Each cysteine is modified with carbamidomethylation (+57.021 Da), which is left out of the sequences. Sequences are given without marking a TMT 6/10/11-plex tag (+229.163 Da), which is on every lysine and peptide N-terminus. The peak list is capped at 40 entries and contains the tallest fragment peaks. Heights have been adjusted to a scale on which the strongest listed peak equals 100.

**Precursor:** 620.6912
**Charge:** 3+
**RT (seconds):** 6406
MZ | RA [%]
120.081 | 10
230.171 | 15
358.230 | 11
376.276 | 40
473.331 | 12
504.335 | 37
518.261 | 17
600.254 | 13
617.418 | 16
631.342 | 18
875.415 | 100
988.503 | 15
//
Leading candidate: QCLEDLAALIQK - near certain, 99%
Molecular formula: C76[13C]8H144N18[15N]2O24S
Calculated mass: 1859.0592 Da
Explained intensity: 88%
Backbone bonds with an ion: 8 of 11
Measured neutral mass: 1859.052 Da
Stretches of unproven order: E4-D5, A7-L9
What each peak is:
| m/z | ion |
|---|---|
| 376.276 | y1 |
| 504.335 | y2 |
| 617.418 | y3 |
| 358.230 | b1 |
| 518.261 | b2 |
| 631.342 | b3 |
| 875.415 | b5 |
| 988.503 | b6 |
| 230.171 | cleaved tag |

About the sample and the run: Origin (species): Danio rerio. Sample details: material: liver; time: 21 days exposure. The digesting enzyme was trypsin. MS/MS acquired on Q Exactive.